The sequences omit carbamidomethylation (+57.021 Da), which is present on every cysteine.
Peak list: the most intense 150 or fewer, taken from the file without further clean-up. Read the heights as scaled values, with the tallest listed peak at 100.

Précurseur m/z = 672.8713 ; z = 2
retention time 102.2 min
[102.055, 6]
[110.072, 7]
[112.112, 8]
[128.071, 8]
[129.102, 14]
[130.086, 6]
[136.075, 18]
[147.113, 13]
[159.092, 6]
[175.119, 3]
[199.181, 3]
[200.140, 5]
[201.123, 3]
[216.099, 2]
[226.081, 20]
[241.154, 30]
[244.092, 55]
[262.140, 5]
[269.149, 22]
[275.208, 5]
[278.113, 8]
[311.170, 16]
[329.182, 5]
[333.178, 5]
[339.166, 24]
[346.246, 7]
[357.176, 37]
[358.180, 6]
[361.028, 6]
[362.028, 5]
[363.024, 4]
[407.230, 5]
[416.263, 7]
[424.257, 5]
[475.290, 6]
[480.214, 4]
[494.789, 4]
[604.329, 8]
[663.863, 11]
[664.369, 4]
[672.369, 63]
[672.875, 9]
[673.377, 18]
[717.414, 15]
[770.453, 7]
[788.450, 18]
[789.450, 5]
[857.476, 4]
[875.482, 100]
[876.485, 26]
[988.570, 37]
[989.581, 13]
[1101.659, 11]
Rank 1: ENLISALEEAKK (confidence 0.99)
Elemental formula: C58H101N15O21
Calculated monoisotopic mass: 1343.7296 Da
Matched intensity: 66%
Protein: Trifunctional purine biosynthetic protein adenosine-3 (GART, P22102)
Organism: Homo sapiens
Precursor neutral mass: 1343.728 Da
Order taken from the database: E1-N2
Peak labels: 147.113 = y1, 275.208 = y2, 346.246 = y3, 475.290 = y4, 604.329 = y5, 717.414 = y6, 788.450 = y7, 875.482 = y8, 988.570 = y9, 494.789 = y9++, 1101.659 = y10, 244.092 = b2, 357.176 = b3, 129.102 = y1-H2O, 130.086 = y1-NH3, 770.453 = y7-H2O, 857.476 = y8-H2O, 226.081 = b2-H2O, 339.166 = b3-H2O, 102.055 = a1, 216.099 = a2, 329.182 = a3, 663.863 = precursor-H2O++, 672.875 = precursor++, 200.140 = internal-AK, 201.123 = internal-IS, 358.180 = b3 M+1, 664.369 = precursor-H2O++ M+1, 789.450 = y7 M+1, 876.485 = y8 M+1, 989.581 = y9 M+1

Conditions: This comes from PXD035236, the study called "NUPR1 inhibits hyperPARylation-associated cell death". The specimen is from Homo sapiens. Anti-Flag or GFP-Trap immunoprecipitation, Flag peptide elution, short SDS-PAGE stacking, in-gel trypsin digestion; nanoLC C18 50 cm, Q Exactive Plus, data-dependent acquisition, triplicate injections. Protease used: trypsin. The instrument in this experiment was Q Exactive Plus; ions were fragmented by HCD.